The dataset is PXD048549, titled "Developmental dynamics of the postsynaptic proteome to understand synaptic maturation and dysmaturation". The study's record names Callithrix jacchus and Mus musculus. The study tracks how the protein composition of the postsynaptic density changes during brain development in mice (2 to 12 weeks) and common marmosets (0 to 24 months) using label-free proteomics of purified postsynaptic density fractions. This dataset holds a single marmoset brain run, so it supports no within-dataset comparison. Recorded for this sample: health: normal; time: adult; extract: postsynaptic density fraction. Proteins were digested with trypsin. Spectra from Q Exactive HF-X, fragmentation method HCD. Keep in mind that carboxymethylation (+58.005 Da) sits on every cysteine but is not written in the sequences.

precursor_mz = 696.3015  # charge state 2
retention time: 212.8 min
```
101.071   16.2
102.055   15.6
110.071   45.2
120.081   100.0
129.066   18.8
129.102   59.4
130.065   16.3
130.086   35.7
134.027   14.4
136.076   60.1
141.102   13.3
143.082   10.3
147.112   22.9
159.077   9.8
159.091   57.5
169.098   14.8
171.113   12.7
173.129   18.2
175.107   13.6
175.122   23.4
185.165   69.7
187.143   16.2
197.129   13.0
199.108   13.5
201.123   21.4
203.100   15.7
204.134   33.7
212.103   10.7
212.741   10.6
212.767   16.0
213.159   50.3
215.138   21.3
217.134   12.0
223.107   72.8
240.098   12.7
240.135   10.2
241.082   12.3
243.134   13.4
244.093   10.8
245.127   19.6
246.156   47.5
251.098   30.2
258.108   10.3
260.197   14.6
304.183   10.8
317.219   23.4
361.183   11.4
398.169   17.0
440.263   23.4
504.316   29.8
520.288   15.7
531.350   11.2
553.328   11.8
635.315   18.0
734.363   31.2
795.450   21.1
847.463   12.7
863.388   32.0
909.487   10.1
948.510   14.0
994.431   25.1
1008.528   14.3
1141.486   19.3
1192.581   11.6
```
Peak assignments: 175.122 [y1+ +R] | 246.156 [y2+ +A] | 361.183 [y3+ +D] | 734.363 [y6+ +CLV] | 863.388 [y7+ +E] | 994.431 [y8+ +M] | 1141.486 [y9+ +F] | 251.098 [b2+ +SY] | 398.169 [b3+ +F] | 223.107 [a2+] | 102.055 [imm(E)] | 120.081 [imm(F)] | 136.076 [imm(Y)]
Candidate peptides:
- SYFMECLVDAR (firm)
Molecular formula: C60H90N14O20S2
Monoisotopic mass: 1390.5897 Da
Precursor error: -0.9 ppm
Neutral mass: 1390.588 Da
Residues whose order the peaks leave open: S1-Y2, C6-V8